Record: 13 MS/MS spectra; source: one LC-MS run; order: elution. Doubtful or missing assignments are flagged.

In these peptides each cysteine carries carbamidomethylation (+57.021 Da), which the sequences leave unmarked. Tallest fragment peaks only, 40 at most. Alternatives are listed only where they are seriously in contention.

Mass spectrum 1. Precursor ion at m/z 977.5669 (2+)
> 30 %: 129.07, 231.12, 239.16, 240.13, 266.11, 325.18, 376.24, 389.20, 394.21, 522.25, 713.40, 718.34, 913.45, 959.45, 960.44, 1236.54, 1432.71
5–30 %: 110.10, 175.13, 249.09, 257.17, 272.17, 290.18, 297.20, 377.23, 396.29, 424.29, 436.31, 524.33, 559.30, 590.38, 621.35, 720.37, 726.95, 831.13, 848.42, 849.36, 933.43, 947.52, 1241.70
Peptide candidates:
#1 KHQKPVPALNQPGGIVE[Methyl]K - 0.90
Modified residues: methylation on E17 | Chemical formula: C88H148N26O24 | Observed mass: 1953.119 Da | Residues the ladder does not order: P5-V6, P7-Q11, P12-G13, E17-K18
Labelled peaks:
mz,ion
713.40,y7+
266.11,b2+
394.21,b3+
913.45,y17++
718.34,b6+
522.25,b4+
376.24,b3-H2O+
1236.54,y12+
129.07,y1-H2O+
389.20,y3+
1432.71,y14+
272.17,y2-H2O+
621.35,b11++
110.10,Imm-H
559.30,y5+
1241.70,b11+
726.95,b14++
290.18,y2+
249.09,b2-NH3+

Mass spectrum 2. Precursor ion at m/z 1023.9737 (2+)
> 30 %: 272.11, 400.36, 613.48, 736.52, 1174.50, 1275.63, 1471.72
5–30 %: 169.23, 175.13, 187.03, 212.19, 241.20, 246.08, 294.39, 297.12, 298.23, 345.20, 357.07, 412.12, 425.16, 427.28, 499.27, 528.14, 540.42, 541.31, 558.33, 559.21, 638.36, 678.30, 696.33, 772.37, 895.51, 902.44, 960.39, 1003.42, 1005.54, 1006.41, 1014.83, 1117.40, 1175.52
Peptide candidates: none found
Observed mass: 2045.933 Da

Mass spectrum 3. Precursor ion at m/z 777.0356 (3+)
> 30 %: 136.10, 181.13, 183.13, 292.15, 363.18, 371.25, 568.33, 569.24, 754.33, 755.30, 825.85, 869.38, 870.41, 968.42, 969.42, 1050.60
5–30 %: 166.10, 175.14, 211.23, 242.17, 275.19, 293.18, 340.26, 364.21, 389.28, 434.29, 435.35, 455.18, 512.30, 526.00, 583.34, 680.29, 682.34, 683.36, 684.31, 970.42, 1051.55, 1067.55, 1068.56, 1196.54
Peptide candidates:
#1 YQAAVM[Oxidation]PLEDGAVVDAN[Deamidated]GHAQR - 0.55
#2 YQAAVM[Oxidation]PLEDGAVVDANGHAQ[Deamidated]R - 0.40
Localization is not certain.
Observed mass: 2328.085 Da
Labelled peaks for the first candidate:
mz,ion
136.10,Imm-Y
292.15,b2+
825.85,y16++
568.33,y5+
363.18,b3+
969.42,b19-H2O++
869.38,y8+
754.33,y7+
968.42,y9+
683.36,y6+
175.14,y1+
275.19,b2-NH3+
389.28,b7++
435.35,y8++
1067.55,y10+
434.29,b4+
680.29,b6+

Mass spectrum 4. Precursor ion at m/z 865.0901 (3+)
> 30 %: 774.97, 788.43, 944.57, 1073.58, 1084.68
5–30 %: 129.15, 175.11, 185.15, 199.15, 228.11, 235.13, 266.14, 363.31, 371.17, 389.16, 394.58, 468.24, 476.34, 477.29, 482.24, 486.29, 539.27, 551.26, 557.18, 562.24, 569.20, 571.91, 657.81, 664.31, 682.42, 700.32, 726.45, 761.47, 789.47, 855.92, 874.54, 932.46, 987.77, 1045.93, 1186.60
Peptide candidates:
#1 NN[Deamidated]GSEVQSLDPHKIEGVPESNVSR - 0.80
#2 N[Deamidated]NGSEVQSLDPHKIEGVPESNVSR - 0.05
Localization is not certain.
Observed mass: 2592.248 Da
Labelled peaks for the first candidate:
mz,ion
788.43,y7+
774.97,y14++
1073.58,y10+
944.57,y9+
1186.60,y11+
987.77,y18-H2O++
657.81,y12++
932.46,y17++
486.29,b5-NH3+
1045.93,y19++
175.11,y1+
726.45,y13++
571.91,b11++
789.47,y7+ isotope
562.24,y5+

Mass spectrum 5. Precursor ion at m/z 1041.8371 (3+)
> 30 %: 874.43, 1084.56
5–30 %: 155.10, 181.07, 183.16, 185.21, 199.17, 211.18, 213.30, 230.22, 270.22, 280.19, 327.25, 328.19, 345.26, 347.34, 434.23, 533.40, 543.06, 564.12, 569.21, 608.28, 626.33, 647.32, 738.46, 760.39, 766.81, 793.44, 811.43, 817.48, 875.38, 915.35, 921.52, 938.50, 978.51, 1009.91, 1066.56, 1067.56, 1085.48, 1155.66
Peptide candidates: no confident match
Observed mass: 3122.489 Da

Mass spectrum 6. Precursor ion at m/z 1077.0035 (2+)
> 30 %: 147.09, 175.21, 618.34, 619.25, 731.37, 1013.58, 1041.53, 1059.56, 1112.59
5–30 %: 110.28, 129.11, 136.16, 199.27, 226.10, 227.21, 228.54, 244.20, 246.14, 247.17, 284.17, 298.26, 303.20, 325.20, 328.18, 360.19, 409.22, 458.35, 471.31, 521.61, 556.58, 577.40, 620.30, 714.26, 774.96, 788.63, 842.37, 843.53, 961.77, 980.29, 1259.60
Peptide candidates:
#1 [Delta:H(2)C(2)]-YGENSHQQAAFYIEENVK - 0.80
Observed mass: 2151.992 Da
Labelled peaks:
mz,ion
618.34,y5+
1112.59,y9+
1041.53,y8+
731.37,y6+
147.09,y1+
714.26,b6+
842.37,b7+
129.11,y1-H2O+
360.19,y3+
136.16,Imm-Y
1259.60,b11+
471.31,y4-H2O+
246.14,y2+
110.28,Imm-H
843.53,b7+ isotope
577.40,b5+
247.17,b2+

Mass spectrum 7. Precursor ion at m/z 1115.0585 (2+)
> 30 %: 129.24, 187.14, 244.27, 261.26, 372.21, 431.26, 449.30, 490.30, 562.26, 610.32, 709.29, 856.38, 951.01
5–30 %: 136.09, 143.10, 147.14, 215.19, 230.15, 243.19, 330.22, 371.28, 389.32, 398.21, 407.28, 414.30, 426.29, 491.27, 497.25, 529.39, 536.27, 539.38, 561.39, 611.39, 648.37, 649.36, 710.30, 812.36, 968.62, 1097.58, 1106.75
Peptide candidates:
#1 TIDGGLAVK[Methyl]VGDDYYSATQNK - 0.70
#2 TIDGGLAVKVGDD[Methyl]YYSATQNK - 0.05
#3 TIDGGLAVKVGD[Methyl]DYYSATQNK - 0.05
Localization is not certain.
Observed mass: 2228.102 Da
Labelled peaks for the first candidate:
mz,ion
261.26,y2+
490.30,y4+
187.14,a2+
129.24,y1-H2O+
610.32,b7-H2O+
561.39,y5+
371.28,y3-H2O+
389.32,y3+
648.37,y6+
136.09,Imm-Y
539.38,b6-H2O+
426.29,b5-H2O+
147.14,y1+
968.62,b10+
243.19,y2-H2O+
330.22,b3+
215.19,b2+
491.27,y4+ isotope
529.39,a6+

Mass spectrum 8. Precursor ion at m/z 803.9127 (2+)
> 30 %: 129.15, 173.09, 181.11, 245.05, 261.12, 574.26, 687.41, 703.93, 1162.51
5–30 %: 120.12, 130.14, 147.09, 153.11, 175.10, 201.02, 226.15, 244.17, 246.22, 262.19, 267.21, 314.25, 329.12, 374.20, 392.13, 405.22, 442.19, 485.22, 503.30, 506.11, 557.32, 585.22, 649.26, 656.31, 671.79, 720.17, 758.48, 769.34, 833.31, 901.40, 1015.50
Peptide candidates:
#1 TVPM[Oxidation]FNE[Methyl]ALAELNK - 0.90
Modified residues: oxidation on M4 and methylation on E7 | Chemical formula: C71H115N17O23S | Observed mass: 1605.811 Da | Residues the ladder does not order: T1-V2, P3-M4, F5-N6
Labelled peaks:
mz,ion
173.09,a2+
261.12,y2+
129.15,y1-H2O+
703.93,y12++
574.26,y5+
1162.51,y10+
687.41,y6+
374.20,y3+
758.48,y7+
147.09,y1+
201.02,b2+
503.30,y4+
244.17,y2-NH3+
1015.50,y9+ or b9-H2O+
442.19,y8-H2O++
120.12,Imm-F
901.40,y8+
485.22,y4-H2O+
557.32,y5-NH3+

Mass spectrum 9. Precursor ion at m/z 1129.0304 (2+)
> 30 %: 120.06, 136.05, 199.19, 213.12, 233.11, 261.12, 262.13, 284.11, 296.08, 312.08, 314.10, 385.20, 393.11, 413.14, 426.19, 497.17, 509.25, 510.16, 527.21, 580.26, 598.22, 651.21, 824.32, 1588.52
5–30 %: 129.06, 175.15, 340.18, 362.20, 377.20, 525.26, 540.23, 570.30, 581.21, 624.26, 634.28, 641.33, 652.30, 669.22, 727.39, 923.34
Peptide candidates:
#1 TPDVNAAPGYSNFVGFE[Methyl]TNSR - 0.80
Observed mass: 2256.046 Da
Labelled peaks:
mz,ion
314.10,b3+
385.20,a4+
413.14,b4+
1588.52,y14+
824.32,y7+
598.22,b6+
136.05,Imm-Y
580.26,b6-H2O+
120.06,Imm-F
651.21,b7-H2O+
510.16,b5-NH3+
296.08,b3-H2O+
262.13,y2+
527.21,b5+
199.19,b2+
509.25,b5-H2O+
669.22,b7+
641.33,a7+
923.34,y8+
570.30,a6+
175.15,y1+

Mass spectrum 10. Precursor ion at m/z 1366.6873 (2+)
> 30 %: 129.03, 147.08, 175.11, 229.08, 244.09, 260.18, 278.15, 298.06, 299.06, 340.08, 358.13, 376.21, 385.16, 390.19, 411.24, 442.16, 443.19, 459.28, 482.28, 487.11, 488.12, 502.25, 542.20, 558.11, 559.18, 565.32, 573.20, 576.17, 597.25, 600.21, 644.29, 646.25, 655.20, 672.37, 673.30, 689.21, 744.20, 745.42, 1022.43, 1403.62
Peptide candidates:
#1 ENNFALPAVNCVGTDSINAVLE[Methyl]TAAK - 0.40
Observed mass: 2731.360 Da
Labelled peaks:
mz,ion
244.09,b2+
558.11,b5-H2O+
646.25,y6+
358.13,b3+
340.08,b3-H2O+
487.11,b4-H2O+
745.42,y7+
576.17,b5+
390.19,y4+
129.03,y1-H2O+
689.21,b6+
1403.62,y14+
1022.43,y20++
147.08,y1+

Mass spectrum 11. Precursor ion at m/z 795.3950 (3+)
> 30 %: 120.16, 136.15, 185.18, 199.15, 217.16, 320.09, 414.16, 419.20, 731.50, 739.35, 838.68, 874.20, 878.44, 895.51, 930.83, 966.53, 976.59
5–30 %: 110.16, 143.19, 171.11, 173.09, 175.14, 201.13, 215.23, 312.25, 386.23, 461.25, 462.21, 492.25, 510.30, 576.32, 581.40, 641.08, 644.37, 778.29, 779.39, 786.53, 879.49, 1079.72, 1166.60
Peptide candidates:
#1 AGN[Deamidated]GLGGLSTM[Oxidation]LSEIAVGYDNSLK - 0.85
Modified residues: deamidation on N3 and oxidation on M11 | Chemical formula: C101H166N26O38S | Observed mass: 2383.163 Da | Residues the ladder does not order: A1-L5, G6-M11, L12-E14, V17-G18, N21-K24
Labelled peaks:
mz,ion
895.51,y8+
966.53,y9+
739.35,y6+
878.44,y8-NH3+
414.16,b5+
976.59,b11+
136.15,Imm-Y
779.39,y7-NH3+
778.29,y14++ or y7-H2O+
461.25,y4+
879.49,y8-NH3+ isotope
510.30,b7-H2O+
386.23,a5+
1079.72,y10+
576.32,y5+
644.37,b14-H2O++

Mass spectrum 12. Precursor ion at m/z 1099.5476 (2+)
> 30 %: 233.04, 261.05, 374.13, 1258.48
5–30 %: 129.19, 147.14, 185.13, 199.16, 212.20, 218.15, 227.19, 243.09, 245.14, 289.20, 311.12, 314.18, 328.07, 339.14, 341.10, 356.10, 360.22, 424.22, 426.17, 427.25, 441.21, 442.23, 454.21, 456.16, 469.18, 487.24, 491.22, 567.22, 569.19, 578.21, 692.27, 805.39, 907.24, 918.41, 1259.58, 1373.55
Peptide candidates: unassigned
Observed mass: 2197.081 Da

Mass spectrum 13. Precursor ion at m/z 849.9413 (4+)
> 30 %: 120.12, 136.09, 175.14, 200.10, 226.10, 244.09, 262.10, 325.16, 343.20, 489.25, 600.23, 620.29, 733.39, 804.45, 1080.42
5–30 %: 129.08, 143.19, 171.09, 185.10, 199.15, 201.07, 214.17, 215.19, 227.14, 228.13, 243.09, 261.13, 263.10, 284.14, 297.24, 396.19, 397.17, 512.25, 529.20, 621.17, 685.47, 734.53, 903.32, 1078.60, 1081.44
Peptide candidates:
#1 ENVAQLFNVLLGDSHGLN[Deamidated]IETLDKDVALDSR - 0.35
#2 ENVAQLFNVLLGDSHGLNIETLDKDVALDSR selected as M+1 - 0.05
#3 ENVAQLFN[Deamidated]VLLGDSHGLNIETLDKDVALDSR - 0.05
Observed mass: 3395.736 Da
Labelled peaks for the first candidate:
mz,ion
262.10,y2+
244.09,b2+
226.10,b2-H2O+
120.12,Imm-F
175.14,y1+
325.16,b3-H2O+
343.20,b3+
1078.60,y20++
396.19,b4-H2O+

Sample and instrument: Origin (species): Salmonella phage SPN3US. Digestion protease: trypsin. Run on Orbitrap Fusion Lumos. MS2 resolution: low (0.5 m/z tolerance).